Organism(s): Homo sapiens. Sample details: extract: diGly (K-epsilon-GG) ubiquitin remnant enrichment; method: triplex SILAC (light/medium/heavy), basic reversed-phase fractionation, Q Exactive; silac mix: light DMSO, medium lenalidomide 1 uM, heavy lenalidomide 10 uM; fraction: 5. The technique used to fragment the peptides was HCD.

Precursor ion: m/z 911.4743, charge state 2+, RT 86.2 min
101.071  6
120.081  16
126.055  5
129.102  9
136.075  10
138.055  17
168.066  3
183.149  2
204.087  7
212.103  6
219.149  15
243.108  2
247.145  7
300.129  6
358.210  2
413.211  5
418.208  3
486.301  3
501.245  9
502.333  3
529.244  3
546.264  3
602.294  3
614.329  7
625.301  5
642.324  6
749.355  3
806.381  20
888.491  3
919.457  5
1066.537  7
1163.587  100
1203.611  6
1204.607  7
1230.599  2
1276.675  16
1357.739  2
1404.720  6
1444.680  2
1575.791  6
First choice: FVGNQLPFIGFTYYR (0.99)
Mods: none | Error: +5.0 ppm | Bond coverage: 10 of 14 | Neutral mass: 1820.934 Da
Ion assignments:
  101.071 Q immonium
  120.081 F immonium
  136.075 Y immonium
  219.149 a2
  243.108 internal NQ
  247.145 b2
  300.129 internal GNQ
  358.210 internal LPF
  413.211 internal GNQL
  418.208 b4
  501.245 y3
  529.244 b5-NH3
  546.264 b5
  602.294 y4
  642.324 b6-NH3
  749.355 y5
  806.381 y6
  919.457 y7
  1066.537 y8
  1163.587 y9
  1203.611 b11-NH3
  1204.607 b11-NH3 iso1
  1276.675 y10
  1404.720 y11
  1575.791 y13